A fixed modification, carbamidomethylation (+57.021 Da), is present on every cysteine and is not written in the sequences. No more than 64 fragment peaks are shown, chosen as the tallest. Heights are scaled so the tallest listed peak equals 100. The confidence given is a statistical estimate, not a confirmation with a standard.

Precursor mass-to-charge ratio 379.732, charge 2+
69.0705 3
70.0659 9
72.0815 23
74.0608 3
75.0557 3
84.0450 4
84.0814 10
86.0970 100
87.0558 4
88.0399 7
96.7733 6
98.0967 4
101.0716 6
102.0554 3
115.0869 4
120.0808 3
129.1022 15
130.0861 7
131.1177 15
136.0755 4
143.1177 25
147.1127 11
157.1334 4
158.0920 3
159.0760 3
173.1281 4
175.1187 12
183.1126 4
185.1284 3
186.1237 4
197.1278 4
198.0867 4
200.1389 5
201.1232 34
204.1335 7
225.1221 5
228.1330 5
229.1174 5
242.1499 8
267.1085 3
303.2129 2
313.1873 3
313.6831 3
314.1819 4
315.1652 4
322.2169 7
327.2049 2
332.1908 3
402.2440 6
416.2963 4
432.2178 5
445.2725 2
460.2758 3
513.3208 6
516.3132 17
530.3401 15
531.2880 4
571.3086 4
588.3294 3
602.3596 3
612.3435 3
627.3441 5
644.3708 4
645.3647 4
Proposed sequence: KGQIQGK - 90%
Monoisotopic mass: 757.4446 Da | Intensity explained: 36% | Bond coverage: 5 of 6 | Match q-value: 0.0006 | Order taken from the database: K1-G2
Annotation:
| m/z | ion |
|---|---|
| 84.0450 | Imm-Q-NH3 |
| 84.0814 | Imm-K-NH3 |
| 86.0970 | Imm-L/I |
| 101.0716 | Imm-Q |
| 129.1022 | y(1)-H2O |
| 130.0861 | y(1)-NH3 |
| 147.1127 | y(1) |
| 186.1237 | b(2) |
| 204.1335 | y(2) |
| 314.1819 | b(3) |
| 315.1652 | y(3)-NH3 |
| 332.1908 | y(3) |
| 445.2725 | y(4) |
| 612.3435 | b(6) |

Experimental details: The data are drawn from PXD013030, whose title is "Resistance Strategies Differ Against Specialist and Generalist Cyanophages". Experimental condition: organism: Synechococcus; treatment: cyanophage infection. Proteins were subjected to digestion with trypsin. Mass spectrometer: Q Exactive. Fragmentation method: HCD.